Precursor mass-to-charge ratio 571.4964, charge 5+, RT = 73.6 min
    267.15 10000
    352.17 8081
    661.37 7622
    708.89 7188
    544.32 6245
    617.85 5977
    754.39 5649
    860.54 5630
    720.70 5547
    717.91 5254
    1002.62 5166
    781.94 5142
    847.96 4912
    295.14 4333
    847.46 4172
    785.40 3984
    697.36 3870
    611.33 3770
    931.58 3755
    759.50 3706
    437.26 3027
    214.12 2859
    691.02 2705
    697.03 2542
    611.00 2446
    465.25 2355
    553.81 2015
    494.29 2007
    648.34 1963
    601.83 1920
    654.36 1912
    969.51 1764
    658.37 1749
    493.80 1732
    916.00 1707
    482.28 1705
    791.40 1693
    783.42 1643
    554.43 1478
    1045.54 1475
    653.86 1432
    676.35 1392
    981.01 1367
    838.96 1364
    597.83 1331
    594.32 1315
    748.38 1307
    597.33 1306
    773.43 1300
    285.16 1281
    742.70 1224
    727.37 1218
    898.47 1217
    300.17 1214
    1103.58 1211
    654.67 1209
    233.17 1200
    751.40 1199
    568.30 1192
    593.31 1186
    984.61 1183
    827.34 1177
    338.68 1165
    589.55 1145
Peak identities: 493.80 -> y8^2+ | 544.32 -> y9^2+ | 617.85 -> y10^2+ | 661.37 -> y11^2+ | 717.91 -> y12^2+ | 781.94 -> y13^2+ | 847.46 -> y14^2+ | 611.00 -> y15^3+ | 697.03 -> y17^3+ | 720.70 -> y18^3+ | 754.39 -> y19^3+ | 295.14 -> b2 | 352.17 -> b3 | 465.25 -> b4 | 593.31 -> b5 | 773.43 -> y13-NH3^2+ | 676.35 -> b6-H2O | 267.15 -> a2 | 437.26 -> a4 | 214.12 -> int. NV | 697.36 -> y17^3+ iso1 | 847.96 -> y14^2+ iso1
Proposed peptide: FFGLQTAEEHMQLSFTNVVRQSRK 99%
PTMs: none | Share of listed intensity explained: 53% | From protein: Zinc finger MYM-type protein 3 (ZMYM3, Q14202) | Taxon: Homo sapiens | Neutral mass: 2852.446 Da | Stretches of unproven order: N17-K24

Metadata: The sample was prepared from Homo sapiens. The sample: strain: U2OS; treatment: hydroxyurea; time: 24 h; extract: His10-SUMO-2 conjugate purification (denaturing). Protein digestion was performed with trypsin. Frag. method: HCD.